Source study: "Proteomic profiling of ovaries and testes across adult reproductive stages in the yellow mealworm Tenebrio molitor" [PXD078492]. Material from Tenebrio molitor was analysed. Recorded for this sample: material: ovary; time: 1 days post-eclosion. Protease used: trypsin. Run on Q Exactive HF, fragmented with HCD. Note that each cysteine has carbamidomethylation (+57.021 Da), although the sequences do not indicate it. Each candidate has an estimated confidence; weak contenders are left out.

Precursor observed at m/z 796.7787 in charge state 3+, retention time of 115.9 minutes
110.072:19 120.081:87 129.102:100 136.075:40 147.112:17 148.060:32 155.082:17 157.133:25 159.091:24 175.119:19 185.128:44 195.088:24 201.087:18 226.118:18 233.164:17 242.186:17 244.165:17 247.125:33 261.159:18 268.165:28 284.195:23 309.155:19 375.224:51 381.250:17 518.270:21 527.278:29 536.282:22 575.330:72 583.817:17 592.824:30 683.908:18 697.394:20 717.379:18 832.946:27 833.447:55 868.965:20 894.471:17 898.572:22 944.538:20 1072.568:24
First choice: GHPGIIPPNSTLIFDVELLKVE
Match probability: 0.90
PTMs: none
Molecular formula: C111H178N26O32
Calculated mass: 2387.3100 Da
Mass error: +1.8 ppm
Share of listed intensity explained: 44%
Cleavages seen: 8 of 21
Source protein: peptidylprolyl isomerase (GEV33_013567, A0A8J6H6X2)
Position in protein: 87-108
Order not shown by the fragments: G1-H2, P3-I6, P7-T11, I13-F14, D15-E17, K20-V21
Peaks accounted for:
110.072 19 immonium H
120.081 87 immonium F
129.102 100 unassigned
136.075 40 unassigned
147.112 17 unassigned
148.060 32 y1
155.082 17 unassigned
157.133 25 unassigned
159.091 24 unassigned
175.119 19 unassigned
185.128 44 unassigned
195.088 24 b2
201.087 18 unassigned
226.118 18 unassigned
233.164 17 unassigned
242.186 17 unassigned
244.165 17 unassigned
247.125 33 unassigned
261.159 18 unassigned
268.165 28 internal PGI
284.195 23 internal GII
309.155 19 internal PPN
375.224 51 y3
381.250 17 internal PGII
518.270 21 unassigned
527.278 29 b11-18(2+)
536.282 22 b11(2+)
575.330 72 b6
583.817 17 b12-18(2+)
592.824 30 b12(2+)
683.908 18 unassigned
697.394 20 unassigned
717.379 18 unassigned
832.946 27 unassigned
833.447 55 unassigned
868.965 20 unassigned
894.471 17 b17(2+)
898.572 22 unassigned
944.538 20 y8
1072.568 24 unassigned